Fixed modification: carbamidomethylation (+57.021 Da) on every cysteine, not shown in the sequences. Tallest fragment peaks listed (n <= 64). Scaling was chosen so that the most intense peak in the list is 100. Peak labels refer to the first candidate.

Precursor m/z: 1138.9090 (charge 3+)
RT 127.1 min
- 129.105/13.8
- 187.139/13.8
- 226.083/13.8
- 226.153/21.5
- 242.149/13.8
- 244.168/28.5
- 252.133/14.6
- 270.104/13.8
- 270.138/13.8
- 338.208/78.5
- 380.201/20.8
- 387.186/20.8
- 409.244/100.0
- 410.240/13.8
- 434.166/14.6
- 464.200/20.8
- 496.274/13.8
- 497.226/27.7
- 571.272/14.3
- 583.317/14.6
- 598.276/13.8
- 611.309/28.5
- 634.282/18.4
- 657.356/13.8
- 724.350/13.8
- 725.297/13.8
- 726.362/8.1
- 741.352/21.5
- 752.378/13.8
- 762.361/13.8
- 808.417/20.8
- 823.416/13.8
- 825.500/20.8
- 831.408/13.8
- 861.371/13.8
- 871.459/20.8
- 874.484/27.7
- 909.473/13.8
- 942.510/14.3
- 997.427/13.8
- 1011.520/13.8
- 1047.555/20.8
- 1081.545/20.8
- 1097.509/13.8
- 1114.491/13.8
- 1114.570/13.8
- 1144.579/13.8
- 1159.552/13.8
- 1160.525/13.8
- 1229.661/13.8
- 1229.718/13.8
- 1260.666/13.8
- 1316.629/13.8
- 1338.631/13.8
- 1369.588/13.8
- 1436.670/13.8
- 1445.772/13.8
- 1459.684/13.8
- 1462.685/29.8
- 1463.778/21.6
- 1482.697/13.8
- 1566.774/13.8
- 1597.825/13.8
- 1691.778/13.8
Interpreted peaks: {"y(2)+ +PK": 244.168, "y(11)+": 1229.661, "y(13)+ +FS": 1463.778, "y(20)++": 1114.570, "b(3)+ +[Gln->pyro-Glu]-QIL": 338.208, "b(4)+ +A": 409.244, "b(5)+ +S": 496.274, "b(6)+ +D": 611.309, "b(8)+ +LF": 871.459, "y(13)-H2O+": 1445.772, "b(13)-H2O+": 1316.629, "int LASD": 387.186}
Candidate sequences:
* [Gln->pyro-Glu]-QILASDLFSSAAFGGKDLM[Oxidation]FSDATTELIELPK, probability 0.90
Modifications: cyclisation to pyroglutamate on the N-terminus and oxidation on M19
Chemical formula: C154H240N34O51S
Error: +2.9 ppm
Explained intensity: 31%
Bonds covered: 9 of 31
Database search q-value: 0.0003
Precursor neutral mass: 3413.705 Da

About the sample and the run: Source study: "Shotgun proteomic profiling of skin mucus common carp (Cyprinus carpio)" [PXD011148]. Sampled organism(s): Cyprinus carpio. Experimental condition: material: skin mucus; treatment: Ichthyophthirius multifiliis exposure by cohabitation; time: 1 day post-exposure; group: exposed 1 day. Proteins were digested with trypsin. Spectra from TripleTOF 5600.